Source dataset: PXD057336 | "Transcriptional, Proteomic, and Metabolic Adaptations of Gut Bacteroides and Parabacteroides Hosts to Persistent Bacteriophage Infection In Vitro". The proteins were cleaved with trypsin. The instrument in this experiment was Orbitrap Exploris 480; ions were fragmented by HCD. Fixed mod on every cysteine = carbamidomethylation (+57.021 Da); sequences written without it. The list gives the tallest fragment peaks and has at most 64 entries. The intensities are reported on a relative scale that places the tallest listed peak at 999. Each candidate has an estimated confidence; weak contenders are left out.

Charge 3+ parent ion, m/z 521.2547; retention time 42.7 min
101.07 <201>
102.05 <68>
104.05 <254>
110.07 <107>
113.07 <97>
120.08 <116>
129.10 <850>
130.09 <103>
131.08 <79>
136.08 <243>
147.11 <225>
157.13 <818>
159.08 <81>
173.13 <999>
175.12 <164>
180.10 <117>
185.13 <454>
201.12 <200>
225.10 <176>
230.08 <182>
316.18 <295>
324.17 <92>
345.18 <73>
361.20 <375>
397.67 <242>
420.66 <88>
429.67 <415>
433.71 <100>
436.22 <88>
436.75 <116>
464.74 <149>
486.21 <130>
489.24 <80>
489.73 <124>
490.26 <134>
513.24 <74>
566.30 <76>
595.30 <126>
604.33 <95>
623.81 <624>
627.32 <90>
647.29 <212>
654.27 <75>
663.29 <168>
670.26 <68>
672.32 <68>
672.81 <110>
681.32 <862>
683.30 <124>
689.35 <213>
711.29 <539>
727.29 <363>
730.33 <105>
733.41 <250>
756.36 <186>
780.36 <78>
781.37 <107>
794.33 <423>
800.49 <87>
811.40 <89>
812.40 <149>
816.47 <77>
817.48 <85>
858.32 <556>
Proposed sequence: TVDGPSMKDWRGGR
Probability correct: 90%
Modified residues: none
Calculated monoisotopic mass: 1560.7467 Da
Precursor mass error: -2.8 ppm
Share of listed intensity explained: 26%
Backbone bonds with an ion: 5 of 13
Neutral mass: 1560.742 Da
Order not fixed by the main ion series: T1-V2, P5-D9, W10-G13
Peak annotations: Imm-M 104.05 | a2 173.13 | y1 175.12 | b2 201.12 | y5^2+ 316.18 | y10^2+ 595.30 | y11^2+ 623.81 | y12-18^2+ 672.32 | y12-17^2+ 672.81 | y12^2+ 681.32